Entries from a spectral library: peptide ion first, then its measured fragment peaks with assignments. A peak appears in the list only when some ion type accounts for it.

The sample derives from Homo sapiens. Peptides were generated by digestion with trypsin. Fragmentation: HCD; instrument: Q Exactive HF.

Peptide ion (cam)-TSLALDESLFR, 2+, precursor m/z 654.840
> mass=1150.611;height=20 y10
> mass=1063.578;height=73 y9
> mass=950.495;height=100 y8
> mass=879.455;height=71 y7
> mass=766.373;height=51 y6
> mass=651.346;height=51 y5
> mass=633.338;height=4 y5-H2O
> mass=522.302;height=21 y4
> mass=435.272;height=5 y3
> mass=430.229;height=24 b4
> mass=412.221;height=4 b4-H2O
> mass=359.194;height=18 b3
> mass=341.182;height=27 b3-H2O
> mass=322.187;height=11 y2
> mass=305.161;height=6 y2-NH3
> mass=246.109;height=53 b2
> mass=228.098;height=76 b2-H2O
> mass=218.114;height=32 a2
> mass=201.124;height=5 internal SL
> mass=185.129;height=6 internal LA
> mass=175.119;height=22 y1
> mass=173.129;height=6 internal SL-CO
> mass=157.134;height=8 internal LA-CO
> mass=131.082;height=52 a1
> mass=120.081;height=8 immonium F
Certainty: 0.90